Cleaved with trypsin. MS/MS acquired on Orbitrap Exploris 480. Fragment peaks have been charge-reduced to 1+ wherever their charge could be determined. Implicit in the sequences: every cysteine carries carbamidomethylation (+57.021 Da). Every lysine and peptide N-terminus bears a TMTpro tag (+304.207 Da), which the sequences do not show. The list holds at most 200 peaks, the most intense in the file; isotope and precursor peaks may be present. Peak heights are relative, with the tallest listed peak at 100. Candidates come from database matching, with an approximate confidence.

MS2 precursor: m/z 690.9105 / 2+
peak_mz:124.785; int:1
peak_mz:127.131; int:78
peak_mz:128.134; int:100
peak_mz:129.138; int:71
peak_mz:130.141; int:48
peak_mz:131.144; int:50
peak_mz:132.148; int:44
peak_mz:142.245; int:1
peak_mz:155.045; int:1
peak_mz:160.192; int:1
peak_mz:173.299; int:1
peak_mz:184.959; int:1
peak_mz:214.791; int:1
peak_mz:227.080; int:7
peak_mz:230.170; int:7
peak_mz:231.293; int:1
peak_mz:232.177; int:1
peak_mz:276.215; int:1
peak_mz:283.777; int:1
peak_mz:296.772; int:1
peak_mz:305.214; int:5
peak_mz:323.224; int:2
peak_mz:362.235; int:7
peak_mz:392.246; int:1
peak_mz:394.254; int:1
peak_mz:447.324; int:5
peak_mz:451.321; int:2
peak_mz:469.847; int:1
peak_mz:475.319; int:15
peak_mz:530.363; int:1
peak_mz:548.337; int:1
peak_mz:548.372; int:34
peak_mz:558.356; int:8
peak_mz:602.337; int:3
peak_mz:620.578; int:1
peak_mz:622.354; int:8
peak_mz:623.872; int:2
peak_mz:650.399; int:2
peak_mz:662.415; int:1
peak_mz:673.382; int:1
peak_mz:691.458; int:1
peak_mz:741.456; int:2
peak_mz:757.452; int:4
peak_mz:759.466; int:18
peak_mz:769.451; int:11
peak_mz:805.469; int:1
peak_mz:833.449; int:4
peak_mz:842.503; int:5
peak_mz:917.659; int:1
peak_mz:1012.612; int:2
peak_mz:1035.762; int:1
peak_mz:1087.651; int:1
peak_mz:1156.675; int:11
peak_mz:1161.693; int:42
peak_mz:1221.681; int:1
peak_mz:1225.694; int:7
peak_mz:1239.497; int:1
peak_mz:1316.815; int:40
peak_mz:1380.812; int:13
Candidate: GLM(+15.99)PNPK
Conf.: high, 99%
Modifications: oxidation on M3
Error: -2.0 ppm
Matched intensity: 78%
Backbone bonds with an ion: 6 of 6
Measured neutral mass: 1379.806 Da
Residues whose order the peaks leave open: none
Assigned peaks:
* 451.321 = y1
* 548.372 = y2
* 662.415 = y3
* 759.466 = y4
* 362.235 = b1
* 475.319 = b2
* 622.354 = b3
* 833.449 = b5
* 530.363 = y2-H2O
* 741.456 = y4-H2O
* 842.503 = y5-CH4SO
* 558.356 = b3-CH4SO
* 769.451 = b5-CH4SO
* 447.324 = a2
* 1380.812 = precursor
* 305.214 = cleaved tag
* 127.131 = reporter
* 128.134 = reporter
* 129.138 = reporter
* 130.141 = reporter
* 131.144 = reporter
* 132.148 = reporter